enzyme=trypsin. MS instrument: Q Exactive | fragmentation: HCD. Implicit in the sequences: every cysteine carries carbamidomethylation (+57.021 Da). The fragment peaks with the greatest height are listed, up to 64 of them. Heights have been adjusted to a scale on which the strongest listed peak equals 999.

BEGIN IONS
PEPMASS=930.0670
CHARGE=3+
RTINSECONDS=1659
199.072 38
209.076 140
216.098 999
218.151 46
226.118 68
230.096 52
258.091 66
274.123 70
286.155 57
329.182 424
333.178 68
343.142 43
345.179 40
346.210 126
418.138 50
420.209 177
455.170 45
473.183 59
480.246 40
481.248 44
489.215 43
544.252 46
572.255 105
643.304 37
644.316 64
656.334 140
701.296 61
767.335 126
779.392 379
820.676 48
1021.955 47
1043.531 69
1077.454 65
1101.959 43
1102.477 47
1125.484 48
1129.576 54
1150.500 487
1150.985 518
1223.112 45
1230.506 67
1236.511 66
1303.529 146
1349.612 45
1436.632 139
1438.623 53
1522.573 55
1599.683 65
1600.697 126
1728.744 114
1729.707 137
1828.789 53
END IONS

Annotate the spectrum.
* 333.178 = y3
* 420.209 = y4
* 779.392 = y7
* 1236.511 = y10
* 1349.612 = y11
* 1436.632 = y12
* 1599.683 = y13
* 1728.744 = y14
* 1021.955 = y18^2+
* 1101.959 = y19^2+
* 1150.500 = y20^2+
* 1230.506 = y21^2+
* 820.676 = y21^3+
* 216.098 = b2
* 329.182 = b3
* 489.215 = b4
* 199.072 = b2-17
* 230.096 = int. CP-28
* 258.091 = int. CP
* 274.123 = int. LC
* 473.183 = int. PCGSA

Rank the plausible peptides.
SQLCPCGSAVEYSLCCHPYVSGEK [very high, 99%]